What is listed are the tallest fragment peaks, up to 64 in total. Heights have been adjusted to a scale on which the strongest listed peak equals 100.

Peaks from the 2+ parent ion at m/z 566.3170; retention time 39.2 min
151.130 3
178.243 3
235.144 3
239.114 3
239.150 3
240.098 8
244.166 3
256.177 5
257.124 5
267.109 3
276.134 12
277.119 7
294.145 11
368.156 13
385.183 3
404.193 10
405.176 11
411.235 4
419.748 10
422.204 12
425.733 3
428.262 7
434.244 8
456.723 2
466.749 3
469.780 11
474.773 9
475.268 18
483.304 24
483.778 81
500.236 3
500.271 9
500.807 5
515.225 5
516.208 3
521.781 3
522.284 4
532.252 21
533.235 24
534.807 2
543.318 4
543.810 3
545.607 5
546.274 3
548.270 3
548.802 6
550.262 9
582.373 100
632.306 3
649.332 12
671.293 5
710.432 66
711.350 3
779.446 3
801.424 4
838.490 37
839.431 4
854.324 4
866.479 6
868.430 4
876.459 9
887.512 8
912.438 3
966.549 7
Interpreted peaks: 294.145 y(2), 422.204 y(3), 550.262 y(4), 649.332 y(5), 876.459 y(7), 256.177 b(2), 483.304 b(4), 582.373 b(5), 710.432 b(6), 838.490 b(7), 419.748 b(7)++, 966.549 b(8), 483.778 b(8)++, 276.134 y(2)-H2O, 277.119 y(2)-NH3, 404.193 y(3)-H2O, 405.176 y(3)-NH3, 532.252 y(4)-H2O, 533.235 y(4)-NH3, 632.306 y(5)-NH3, 239.150 b(2)-NH3, 411.235 b(7)-NH3++, 474.773 b(8)-H2O++, 475.268 b(8)-NH3++, 257.124 int. QQ, 385.183 int. QQQ
Likeliest peptide: VRNIVQQQF
Estimated confidence: 99%
Lower-ranked matches: none found
PTMs: none; Error: -0.2 ppm; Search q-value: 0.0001; Source protein: Ubiquitin carboxyl-terminal hydrolase 48 (USP48, Q86UV5); Organism: Homo sapiens; Order not fixed by the main ion series: V1-R2, N3-I4

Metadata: The sample analysed here came from Homo sapiens. A protease was not used on the sample before the peptides were measured. Which fragmentation method? CID.